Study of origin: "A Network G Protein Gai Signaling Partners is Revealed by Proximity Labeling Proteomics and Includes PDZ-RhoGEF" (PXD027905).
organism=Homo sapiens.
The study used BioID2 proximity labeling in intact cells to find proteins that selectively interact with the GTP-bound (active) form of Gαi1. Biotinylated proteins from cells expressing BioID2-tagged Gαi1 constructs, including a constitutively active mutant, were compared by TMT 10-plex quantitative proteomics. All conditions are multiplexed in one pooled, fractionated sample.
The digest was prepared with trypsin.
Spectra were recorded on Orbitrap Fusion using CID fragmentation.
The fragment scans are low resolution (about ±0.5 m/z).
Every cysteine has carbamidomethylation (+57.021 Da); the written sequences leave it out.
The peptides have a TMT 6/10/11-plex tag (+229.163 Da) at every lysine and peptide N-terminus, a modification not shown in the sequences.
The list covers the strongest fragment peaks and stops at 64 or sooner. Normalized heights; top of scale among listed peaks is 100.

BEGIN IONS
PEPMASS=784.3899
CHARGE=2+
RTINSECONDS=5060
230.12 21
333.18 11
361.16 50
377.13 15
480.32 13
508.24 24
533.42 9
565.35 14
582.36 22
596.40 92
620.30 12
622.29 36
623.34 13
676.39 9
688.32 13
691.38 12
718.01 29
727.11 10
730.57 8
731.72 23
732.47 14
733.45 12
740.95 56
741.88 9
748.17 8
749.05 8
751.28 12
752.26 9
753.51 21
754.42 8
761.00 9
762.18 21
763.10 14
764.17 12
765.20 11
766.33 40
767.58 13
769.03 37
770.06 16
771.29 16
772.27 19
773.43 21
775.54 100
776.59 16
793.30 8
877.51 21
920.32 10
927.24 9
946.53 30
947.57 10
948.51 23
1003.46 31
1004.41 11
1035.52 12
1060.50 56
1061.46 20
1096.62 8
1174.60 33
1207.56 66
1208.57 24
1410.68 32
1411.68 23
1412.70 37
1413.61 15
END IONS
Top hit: MFGGPGTASRPSSS, probability 0.99
Formula: C63[13C]4H107N18[15N]O22S
Theoretical neutral mass: 1566.7663 Da
Precursor mass error: -0.7 ppm
Explained intensity: 52%
Protein: Vimentin (VIM, P08670)
Residues: 14-27
Taxon: Homo sapiens
Precursor neutral mass: 1566.765 Da
Peptide ends: one end was not made by the enzyme
Ions assigned:
* 775.54 = parent-H2O^2
* 596.40 = b10^2
* 1207.56 = y13
* 1060.50 = y12
* 361.16 = b1
* 622.29 = b4
* 1174.60 = b10-NH3
* 1003.46 = y11
* 946.53 = y10
* 1208.57 = y13 M+1
* 508.24 = b2
* 948.51 = b8
* 877.51 = b7
* 1061.46 = y12 M+1
* 377.13 = y4
* 565.35 = b3
* 688.32 = b12^2
* 480.32 = a2
* 623.34 = b4 M+1
* 620.30 = y6
* 691.38 = y7 or a5
* 1035.52 = b9
* 1004.41 = y11 M+1
* 333.18 = a1
* 947.57 = y10 M+1